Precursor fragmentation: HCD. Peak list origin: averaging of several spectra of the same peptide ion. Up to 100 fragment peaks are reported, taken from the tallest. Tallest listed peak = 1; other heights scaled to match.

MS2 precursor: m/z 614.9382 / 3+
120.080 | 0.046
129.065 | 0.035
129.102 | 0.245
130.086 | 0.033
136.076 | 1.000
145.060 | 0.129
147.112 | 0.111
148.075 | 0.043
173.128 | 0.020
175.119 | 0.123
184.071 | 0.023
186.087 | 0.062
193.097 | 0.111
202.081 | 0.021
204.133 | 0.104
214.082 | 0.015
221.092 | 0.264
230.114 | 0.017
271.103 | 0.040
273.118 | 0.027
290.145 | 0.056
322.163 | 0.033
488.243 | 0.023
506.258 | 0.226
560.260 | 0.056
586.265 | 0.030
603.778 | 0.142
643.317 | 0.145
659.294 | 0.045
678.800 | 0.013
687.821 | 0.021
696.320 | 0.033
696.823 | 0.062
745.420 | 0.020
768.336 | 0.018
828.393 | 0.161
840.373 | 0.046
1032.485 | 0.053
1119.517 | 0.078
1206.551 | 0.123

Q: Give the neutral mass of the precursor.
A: 1841.793 Da, obtained as 3 × (m/z − 1.00728).

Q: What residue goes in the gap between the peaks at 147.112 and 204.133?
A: A gap of 57.021 fits glycine (G), residue mass 57.021.

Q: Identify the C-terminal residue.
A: Lysine, written K.

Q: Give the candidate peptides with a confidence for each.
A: YGSGSGQSSGFGQHGSGTGK
How sure: very high

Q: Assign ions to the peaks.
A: 120.080 (immonium F) | 129.102 (y1-18) | 130.086 (y1-17) | 136.076 (immonium Y) | 145.060 (int GS) | 147.112 (y1) | 184.071 (int GSG-18) | 186.087 (int GQ) | 193.097 (a2) | 202.081 (int GSG) | 204.133 (y2) | 221.092 (b2) | 273.118 (int SGQ) | 322.163 (y7^2) | 488.243 (y10^2) | 506.258 (y6) | 560.260 (y12^2) | 603.778 (y13^2) | 643.317 (y7) | 659.294 (y14-17^2) | 696.320 (y15^2) | 768.336 (y17^2) | 828.393 (y9) | 840.373 (y19^2) | 1032.485 (y11) | 1119.517 (y12) | 1206.551 (y13)